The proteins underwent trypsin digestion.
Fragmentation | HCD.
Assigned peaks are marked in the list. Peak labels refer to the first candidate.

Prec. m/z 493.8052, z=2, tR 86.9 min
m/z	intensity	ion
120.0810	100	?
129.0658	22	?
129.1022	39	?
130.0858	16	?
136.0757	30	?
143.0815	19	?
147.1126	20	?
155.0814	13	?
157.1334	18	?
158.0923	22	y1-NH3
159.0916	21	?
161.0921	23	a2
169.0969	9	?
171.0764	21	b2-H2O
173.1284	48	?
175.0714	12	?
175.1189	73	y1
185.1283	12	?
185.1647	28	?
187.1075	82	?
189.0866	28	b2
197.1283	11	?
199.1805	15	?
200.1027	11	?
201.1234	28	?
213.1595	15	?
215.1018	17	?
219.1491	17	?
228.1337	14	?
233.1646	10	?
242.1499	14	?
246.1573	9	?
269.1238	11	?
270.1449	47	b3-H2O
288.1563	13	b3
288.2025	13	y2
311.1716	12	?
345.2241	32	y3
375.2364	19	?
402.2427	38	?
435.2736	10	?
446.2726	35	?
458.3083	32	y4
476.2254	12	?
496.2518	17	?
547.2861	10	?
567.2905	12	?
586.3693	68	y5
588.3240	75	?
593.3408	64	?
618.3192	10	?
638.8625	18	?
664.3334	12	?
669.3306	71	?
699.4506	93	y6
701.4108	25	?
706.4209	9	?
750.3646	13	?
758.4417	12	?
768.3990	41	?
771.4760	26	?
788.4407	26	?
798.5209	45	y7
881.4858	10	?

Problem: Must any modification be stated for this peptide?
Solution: No modifications to list.

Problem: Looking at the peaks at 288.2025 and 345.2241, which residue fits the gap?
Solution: gap=57.0216; residue=glycine (G); residue mass=57.0215

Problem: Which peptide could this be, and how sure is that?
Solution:
  STVLQLGIR [very high]